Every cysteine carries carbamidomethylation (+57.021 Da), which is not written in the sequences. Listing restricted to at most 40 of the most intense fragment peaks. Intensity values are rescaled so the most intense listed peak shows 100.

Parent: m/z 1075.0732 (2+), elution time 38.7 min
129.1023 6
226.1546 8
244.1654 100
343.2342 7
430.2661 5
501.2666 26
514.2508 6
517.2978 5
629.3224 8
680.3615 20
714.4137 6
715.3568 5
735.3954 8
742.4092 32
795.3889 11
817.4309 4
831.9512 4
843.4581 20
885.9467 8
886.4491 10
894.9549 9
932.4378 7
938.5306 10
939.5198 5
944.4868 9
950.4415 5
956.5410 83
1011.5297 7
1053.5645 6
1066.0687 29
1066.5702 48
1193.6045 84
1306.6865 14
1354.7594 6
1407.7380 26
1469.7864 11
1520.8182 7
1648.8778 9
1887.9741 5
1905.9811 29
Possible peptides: {"KLSGDQITLPTTVDYSSVPK": "confident"}
Modified residues: none
Precursor mass error: +0.2 ppm
Intensity explained: 92%
Backbone bonds with an ion: 11 of 19
Observed mass: 2148.132 Da
Peak assignments:
y1-H2O 129.1023
y2-H2O 226.1546
y2 244.1654
y3 343.2342
y4 430.2661
b5 501.2666
internal PTTVD 514.2508
y5 517.2978
b6 629.3224
y6 680.3615
a7 714.4137
b14^2 735.3954
b7 742.4092
y7 795.3889
b8 843.4581
b17-H2O^2 894.9549
b9-H2O 938.5306
b9-NH3 939.5198
b18-H2O^2 944.4868
b9 956.5410
prec-H2O^2 1066.0687
prec-H2O^2+i 1066.5702
y11 1193.6045
y12 1306.6865
b13 1354.7594
y13 1407.7380
b14 1469.7864
y14 1520.8182
y15 1648.8778
b18-H2O 1887.9741
b18 1905.9811

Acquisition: Experimental condition: run type: standard. The experiment used HCD for fragmentation. The sample consists of synthetic peptides.